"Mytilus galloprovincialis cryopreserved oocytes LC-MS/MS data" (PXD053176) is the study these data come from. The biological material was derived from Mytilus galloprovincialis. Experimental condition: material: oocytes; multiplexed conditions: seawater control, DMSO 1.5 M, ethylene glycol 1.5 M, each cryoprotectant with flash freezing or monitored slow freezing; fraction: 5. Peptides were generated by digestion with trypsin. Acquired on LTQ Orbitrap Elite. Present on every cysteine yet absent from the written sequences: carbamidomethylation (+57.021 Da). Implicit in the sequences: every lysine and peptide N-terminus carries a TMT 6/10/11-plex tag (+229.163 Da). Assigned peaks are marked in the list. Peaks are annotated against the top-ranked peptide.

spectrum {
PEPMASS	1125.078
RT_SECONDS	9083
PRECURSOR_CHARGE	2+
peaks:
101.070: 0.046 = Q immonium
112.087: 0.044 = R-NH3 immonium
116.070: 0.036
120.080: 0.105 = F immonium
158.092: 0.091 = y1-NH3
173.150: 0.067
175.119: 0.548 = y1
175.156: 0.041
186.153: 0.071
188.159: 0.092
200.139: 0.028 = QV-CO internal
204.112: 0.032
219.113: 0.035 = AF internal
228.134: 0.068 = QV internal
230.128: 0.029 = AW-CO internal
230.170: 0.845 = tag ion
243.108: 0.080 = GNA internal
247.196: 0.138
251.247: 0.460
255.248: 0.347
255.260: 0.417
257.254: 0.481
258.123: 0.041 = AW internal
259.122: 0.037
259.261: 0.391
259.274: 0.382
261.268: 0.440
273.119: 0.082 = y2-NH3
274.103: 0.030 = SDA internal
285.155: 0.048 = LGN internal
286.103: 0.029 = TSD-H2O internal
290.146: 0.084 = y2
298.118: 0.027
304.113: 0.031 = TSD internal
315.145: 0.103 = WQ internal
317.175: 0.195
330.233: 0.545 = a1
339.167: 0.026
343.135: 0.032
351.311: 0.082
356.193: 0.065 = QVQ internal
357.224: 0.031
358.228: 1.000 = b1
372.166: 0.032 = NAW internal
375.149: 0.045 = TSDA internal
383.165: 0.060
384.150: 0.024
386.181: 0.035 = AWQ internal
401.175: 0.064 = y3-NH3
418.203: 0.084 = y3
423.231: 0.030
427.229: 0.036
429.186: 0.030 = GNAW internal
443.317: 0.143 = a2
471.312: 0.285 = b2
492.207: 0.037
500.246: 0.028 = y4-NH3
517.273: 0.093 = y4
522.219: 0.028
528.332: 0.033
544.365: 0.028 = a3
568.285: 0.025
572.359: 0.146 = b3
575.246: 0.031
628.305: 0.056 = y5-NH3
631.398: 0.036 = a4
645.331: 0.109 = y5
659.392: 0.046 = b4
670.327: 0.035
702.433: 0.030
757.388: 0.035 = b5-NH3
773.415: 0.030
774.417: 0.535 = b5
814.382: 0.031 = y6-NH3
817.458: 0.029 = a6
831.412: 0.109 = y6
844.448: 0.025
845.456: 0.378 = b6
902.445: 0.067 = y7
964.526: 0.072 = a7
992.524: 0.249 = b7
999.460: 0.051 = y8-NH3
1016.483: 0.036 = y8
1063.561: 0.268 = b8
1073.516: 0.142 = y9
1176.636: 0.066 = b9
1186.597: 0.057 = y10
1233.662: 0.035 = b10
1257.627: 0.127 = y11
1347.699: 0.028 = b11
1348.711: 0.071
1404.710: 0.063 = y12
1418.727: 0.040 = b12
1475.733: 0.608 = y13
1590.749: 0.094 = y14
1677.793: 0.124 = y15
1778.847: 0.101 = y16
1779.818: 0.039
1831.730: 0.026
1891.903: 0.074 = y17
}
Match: QITSDAFALGNAWQVQDR, very high, 99%
Modified residues: only the fixed ones
Theoretical neutral mass: 2248.1439 Da
Intensity explained: 66%
Observed mass: 2248.141 Da
Order not fixed by the main ion series: none